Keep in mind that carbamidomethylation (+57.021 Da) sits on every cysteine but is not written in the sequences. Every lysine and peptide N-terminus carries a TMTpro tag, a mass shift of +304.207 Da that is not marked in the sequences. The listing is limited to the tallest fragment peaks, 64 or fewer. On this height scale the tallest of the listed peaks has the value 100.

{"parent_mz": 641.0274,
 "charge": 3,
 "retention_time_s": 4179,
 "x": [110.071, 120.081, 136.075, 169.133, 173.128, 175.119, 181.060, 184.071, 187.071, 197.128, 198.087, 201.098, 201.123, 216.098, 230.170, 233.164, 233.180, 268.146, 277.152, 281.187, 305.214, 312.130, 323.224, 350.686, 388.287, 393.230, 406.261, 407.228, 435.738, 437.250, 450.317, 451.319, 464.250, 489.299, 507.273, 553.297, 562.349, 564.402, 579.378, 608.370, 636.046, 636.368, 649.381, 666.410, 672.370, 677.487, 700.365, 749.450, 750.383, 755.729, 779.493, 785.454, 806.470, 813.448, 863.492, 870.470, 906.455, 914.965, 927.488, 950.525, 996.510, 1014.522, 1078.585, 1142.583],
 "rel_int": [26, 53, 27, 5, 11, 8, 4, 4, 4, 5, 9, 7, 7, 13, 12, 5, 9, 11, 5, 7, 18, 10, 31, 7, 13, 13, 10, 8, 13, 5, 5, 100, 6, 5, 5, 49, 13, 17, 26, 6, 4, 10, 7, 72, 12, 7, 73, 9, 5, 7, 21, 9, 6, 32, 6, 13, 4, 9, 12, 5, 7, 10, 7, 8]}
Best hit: TM(ox)FIGGSQLSQK (very strong, 99%)
Mods: oxidation on M2 | Chemical formula: C72[13C]14H143N17[15N]4O25S | Mass error: -1.7 ppm | Cleavages seen: 11 of 11 | Taxon: Homo sapiens
Ion assignments:
ion	m/z
y1 +K	451.319
y2 +Q	579.378
y3 +S	666.410
y4 +L	779.493
b1 +T	406.261
b2 +M(ox)	553.297
b3 +F	700.365
b4 +I	813.448
b5 +G	870.470
b6 +G	927.488
b7 +S	1014.522
b8 +Q	1142.583
y2-NH3	562.349
y3-NH3	649.381
b2-CH4SO	489.299
b3-CH4SO	636.368
b4-CH4SO	749.450
b5-CH4SO	806.470
b6-CH4SO	863.492
b7-CH4SO	950.525
b7-H2O	996.510
b8-CH4SO	1078.585
a3	672.370
a4	785.454
int LS-CO	173.128
int SQ-H2O	198.087
int LS	201.123
int SQ	216.098
imm(F)	120.081
tag ion	305.214

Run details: The biological source of the sample is Homo sapiens. The digestion used trypsin. The measurements used Orbitrap Exploris 480 as the mass spectrometer and HCD for fragmentation.